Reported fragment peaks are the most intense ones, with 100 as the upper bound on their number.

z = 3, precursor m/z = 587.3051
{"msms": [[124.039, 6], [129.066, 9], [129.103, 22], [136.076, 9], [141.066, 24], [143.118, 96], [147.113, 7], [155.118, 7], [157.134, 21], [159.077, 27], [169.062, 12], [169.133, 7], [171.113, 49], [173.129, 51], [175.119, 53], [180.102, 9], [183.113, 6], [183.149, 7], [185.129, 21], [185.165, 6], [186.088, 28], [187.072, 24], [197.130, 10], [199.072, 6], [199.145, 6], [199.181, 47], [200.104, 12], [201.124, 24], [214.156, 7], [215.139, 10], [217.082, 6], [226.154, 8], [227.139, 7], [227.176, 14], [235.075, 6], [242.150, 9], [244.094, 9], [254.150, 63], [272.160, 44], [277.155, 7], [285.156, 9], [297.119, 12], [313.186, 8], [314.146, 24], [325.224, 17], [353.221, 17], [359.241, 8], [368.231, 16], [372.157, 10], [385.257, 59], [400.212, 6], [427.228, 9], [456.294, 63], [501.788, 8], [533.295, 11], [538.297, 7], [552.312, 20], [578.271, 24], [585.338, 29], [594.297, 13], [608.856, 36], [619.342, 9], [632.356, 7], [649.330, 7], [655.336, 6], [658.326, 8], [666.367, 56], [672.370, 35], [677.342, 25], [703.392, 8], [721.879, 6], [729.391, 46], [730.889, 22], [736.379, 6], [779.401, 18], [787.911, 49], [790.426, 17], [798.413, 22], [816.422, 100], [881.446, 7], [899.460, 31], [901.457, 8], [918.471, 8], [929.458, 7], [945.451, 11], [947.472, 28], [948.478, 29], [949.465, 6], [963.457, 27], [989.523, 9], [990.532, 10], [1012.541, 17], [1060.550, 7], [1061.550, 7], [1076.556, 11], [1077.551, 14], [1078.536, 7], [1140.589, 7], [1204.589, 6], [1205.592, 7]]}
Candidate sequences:
1. GLTVGQQLM[+15.9949]SGSEAPIR 99%
Molecular formula: C73H126N22O26S
Monoisotopic mass: 1758.8934 Da
Mass error: +0.0 ppm
Bonds covered: 10 of 16
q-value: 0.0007
Precursor neutral mass: 1758.893 Da
Residues whose order the peaks leave open: G1-L2, V4-L8, P15-I16
Fragment ions: a2 = 143.118, b2 = 171.113, internal-TV-CO = 173.129, y1 = 175.119, internal-TV-H2O = 183.113, internal-GQ = 186.088, internal-LT-H2O = 197.130, internal-SE-H2O = 199.072, internal-TV = 201.124, internal-QL-CO = 214.156, internal-LT = 215.139, internal-SE = 217.082, internal-M[+15.9949]S = 235.075, internal-QL = 242.150, b3-H2O = 254.150, b3 = 272.160, internal-VGQ = 285.156, internal-GQQ = 314.146, b4-H2O = 353.221, y3-NH3 = 368.231, y3 = 385.257, internal-GQQL = 427.228, y4 = 456.294, b6-H2O = 538.297, y5 = 585.338, y11-NH3++ = 594.297, y6-NH3 = 655.336, y12-NH3++ = 658.326, y6 = 672.370, y7 = 729.391, y8-H2O = 798.413, y8 = 816.422, y9-CH4SO = 899.460, y9-H2O = 945.451, y9 = 963.457, y10-CH4SO = 1012.541

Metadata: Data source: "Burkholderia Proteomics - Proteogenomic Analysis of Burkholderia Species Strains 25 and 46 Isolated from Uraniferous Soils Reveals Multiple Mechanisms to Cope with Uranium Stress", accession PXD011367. Biological source: Burkholderia sp. H5.7(2011). Conditions of this sample: strain: SRS-46; genome: SAMN08567954; material: cells; treatment: untreated (no uranium); dose: 0 µM uranium; time: 1 day; medium: 4 M medium with 0.04% yeast extract. Digestion: trypsin. The instrument in this experiment was Q Exactive.